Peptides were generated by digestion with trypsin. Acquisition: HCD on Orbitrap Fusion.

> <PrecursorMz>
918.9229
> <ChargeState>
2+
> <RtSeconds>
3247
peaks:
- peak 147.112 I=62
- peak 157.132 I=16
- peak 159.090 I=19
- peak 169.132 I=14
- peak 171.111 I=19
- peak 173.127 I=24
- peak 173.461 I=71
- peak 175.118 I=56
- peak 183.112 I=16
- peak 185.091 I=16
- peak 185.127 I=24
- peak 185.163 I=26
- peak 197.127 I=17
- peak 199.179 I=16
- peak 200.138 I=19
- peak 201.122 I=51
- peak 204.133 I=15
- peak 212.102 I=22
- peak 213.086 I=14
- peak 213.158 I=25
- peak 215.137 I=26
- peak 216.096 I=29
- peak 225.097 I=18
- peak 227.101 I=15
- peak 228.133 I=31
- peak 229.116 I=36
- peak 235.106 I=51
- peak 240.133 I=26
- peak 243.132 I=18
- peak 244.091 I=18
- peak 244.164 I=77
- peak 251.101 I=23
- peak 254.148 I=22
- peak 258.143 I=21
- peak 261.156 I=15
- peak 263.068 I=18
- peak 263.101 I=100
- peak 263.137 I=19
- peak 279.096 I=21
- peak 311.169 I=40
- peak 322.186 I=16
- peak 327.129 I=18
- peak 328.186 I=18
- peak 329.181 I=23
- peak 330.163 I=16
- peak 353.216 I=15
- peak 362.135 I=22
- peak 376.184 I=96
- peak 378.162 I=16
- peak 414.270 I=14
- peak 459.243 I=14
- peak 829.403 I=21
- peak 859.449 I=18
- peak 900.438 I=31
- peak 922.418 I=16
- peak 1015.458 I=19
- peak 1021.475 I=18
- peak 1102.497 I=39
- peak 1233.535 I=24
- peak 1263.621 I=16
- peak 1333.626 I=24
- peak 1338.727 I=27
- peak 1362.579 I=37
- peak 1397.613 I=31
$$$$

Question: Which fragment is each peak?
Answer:
m/z 175.12: y1 +R
m/z 322.19: y2 +F
m/z 459.24: y3 +H
m/z 829.40: y7
m/z 900.44: y8 +A
m/z 1015.46: y9 +D
m/z 1102.50: y10 +S
m/z 1233.54: y11 +M
m/z 1362.58: y12 +E
m/z 263.10: b2 +DF
m/z 376.18: b3 +L
m/z 235.11: a2
m/z 244.09: int. DAG

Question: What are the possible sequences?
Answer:
1. DFLVEMSDAGNQAHFR | secure, 99%